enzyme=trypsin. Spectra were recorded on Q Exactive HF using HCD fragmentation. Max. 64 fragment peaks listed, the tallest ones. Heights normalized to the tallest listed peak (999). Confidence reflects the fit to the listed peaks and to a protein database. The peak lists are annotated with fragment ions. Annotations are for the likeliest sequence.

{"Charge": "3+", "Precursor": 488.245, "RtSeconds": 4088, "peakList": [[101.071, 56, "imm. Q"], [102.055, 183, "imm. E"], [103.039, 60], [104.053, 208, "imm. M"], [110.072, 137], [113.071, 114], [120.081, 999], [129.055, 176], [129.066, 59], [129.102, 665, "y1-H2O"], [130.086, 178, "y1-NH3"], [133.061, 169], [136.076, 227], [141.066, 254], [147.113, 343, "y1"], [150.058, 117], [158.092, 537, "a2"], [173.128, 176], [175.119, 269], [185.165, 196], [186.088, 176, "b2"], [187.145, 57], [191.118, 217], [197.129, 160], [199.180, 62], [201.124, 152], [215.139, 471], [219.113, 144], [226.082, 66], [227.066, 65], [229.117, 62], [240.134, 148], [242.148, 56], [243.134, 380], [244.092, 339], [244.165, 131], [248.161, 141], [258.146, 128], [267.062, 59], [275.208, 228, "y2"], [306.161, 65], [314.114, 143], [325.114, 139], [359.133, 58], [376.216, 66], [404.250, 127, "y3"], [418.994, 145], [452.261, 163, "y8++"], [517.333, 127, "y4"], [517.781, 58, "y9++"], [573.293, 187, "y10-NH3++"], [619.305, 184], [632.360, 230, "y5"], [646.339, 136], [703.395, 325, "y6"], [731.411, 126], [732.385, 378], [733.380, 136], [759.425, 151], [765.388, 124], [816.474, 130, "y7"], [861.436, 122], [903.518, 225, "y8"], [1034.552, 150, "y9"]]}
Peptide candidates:
1. NADQMSLADIEKK (99%)
Molecular formula: C60H103N17O23S
Monoisotopic mass: 1461.7133 Da
Bond coverage: 10 of 12